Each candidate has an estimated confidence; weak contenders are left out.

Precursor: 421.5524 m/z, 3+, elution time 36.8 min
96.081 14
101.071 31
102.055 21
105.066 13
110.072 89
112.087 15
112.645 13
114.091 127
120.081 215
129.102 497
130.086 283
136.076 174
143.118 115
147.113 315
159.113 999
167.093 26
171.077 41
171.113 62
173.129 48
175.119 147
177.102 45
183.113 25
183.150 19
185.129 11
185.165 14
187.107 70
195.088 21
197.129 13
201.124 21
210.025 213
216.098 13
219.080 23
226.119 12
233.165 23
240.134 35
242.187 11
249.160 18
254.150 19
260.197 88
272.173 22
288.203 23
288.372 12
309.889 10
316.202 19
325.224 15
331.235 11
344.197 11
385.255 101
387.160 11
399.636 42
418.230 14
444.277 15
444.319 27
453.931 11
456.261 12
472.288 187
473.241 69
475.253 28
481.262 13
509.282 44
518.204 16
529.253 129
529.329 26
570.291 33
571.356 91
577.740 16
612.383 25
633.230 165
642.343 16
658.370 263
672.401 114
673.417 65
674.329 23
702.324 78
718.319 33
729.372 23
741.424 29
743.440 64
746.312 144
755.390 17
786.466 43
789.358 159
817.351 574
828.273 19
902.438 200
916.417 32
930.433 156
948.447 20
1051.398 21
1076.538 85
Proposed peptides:
- SVDMDRDLALK (confidence 0.99)
Modified residues: none
Precursor error: +1.4 ppm
Share of listed intensity explained: 33%
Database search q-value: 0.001
Protein's organism: Schistosoma mansoni
Precursor neutral mass: 1261.635 Da
Order not fixed by the main ion series: S1-V2, M4-D7
Ion assignments: 112.087 imm R-NH3, 129.102 y1-H2O, 130.086 y1-NH3, 147.113 y1, 159.113 a2, 187.107 b2, 242.187 y2-H2O, 260.197 y2, 331.235 y3, 387.160 internal-DRD, 444.319 y4, 481.262 y8++, 518.204 internal-DMDR, 1076.538 y9

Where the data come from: organism=Schistosoma mansoni. The sample: material: esophageal fragment; time: adult, 45 days after mouse infection. Digest: trypsin.